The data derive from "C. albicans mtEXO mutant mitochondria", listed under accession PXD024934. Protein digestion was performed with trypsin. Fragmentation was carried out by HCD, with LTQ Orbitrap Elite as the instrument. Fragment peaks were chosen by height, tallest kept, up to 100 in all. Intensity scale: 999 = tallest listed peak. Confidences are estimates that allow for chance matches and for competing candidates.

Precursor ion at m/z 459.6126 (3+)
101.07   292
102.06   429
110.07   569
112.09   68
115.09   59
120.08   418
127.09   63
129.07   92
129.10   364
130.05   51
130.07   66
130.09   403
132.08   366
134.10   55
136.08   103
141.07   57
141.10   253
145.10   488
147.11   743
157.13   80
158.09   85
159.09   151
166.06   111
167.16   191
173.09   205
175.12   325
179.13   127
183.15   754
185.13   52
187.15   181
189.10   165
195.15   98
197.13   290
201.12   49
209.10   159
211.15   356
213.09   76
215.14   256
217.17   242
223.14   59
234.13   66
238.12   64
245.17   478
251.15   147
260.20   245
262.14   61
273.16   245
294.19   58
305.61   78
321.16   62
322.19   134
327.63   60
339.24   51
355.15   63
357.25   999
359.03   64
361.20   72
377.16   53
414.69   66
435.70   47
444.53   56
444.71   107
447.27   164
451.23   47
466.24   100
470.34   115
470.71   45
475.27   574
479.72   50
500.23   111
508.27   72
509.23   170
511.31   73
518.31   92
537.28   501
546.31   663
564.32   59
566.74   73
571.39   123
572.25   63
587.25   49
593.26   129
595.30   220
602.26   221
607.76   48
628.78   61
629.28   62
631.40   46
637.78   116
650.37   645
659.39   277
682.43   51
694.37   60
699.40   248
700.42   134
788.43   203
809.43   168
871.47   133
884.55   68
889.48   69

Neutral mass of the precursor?
The value is 1375.816 Da, the product of (m/z − 1.00728) and 3.

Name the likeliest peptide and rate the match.
1. ELIHALETLPIK [99%]

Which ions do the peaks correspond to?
[(147.11, "y1"), (260.20, "y2"), (357.25, "y3"), (179.13, "y3(2+)"), (470.34, "y4"), (571.39, "y5"), (884.55, "y8"), (511.31, "y9(2+)"), (564.32, "b5"), (129.10, "y1-H2O"), (130.09, "y1-NH3"), (339.24, "y3-H2O"), (475.27, "b4-H2O"), (546.31, "b5-H2O"), (659.39, "b6-H2O"), (788.43, "b7-H2O"), (889.48, "b8-H2O"), (102.06, "a1"), (215.14, "a2"), (322.19, "internal IHA"), (451.23, "internal HALE"), (110.07, "H immonium")]

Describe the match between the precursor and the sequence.
The computed m/z is 459.6098; the error is therefore +6.1 ppm.

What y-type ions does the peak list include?
y1, y2, y3, y4, y5, y8 and y9.

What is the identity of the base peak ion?
At m/z 357.25: y3, corresponding to the last 3 residues (PIK), charge 1+.

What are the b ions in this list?
b5.